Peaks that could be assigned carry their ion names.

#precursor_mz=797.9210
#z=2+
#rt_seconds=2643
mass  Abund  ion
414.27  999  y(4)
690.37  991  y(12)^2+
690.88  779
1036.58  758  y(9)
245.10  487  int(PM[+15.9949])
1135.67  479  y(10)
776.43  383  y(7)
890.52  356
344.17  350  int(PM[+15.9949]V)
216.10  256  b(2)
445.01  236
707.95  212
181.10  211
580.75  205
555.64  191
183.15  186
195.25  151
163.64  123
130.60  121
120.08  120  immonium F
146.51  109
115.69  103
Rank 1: TNPM[+15.9949]VFLSQFPLGK
Est. probability: 0.90
Modified residues: oxidation on M4 | Formula: C74H115N17O20S | Cleavages seen: 5 of 13 | Source protein: HAUS augmin-like complex subunit 3 (Haus3, Q8QZX2) | Position in protein: 189-202 | Protein's organism: Mus musculus | Measured neutral mass: 1593.827 Da | Stretches of unproven order: T1-N2, P3-M4, F6-L7, S8-F10, P11-K14

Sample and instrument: The origin of the sample is Mus musculus. The sample: strain: B16F10; material: cells; genotype: stable expression of TurboID-MFN2; extract: streptavidin pull-down of biotinylated proteins. Protease: trypsin. Data were collected with HCD fragmentation on Q Exactive.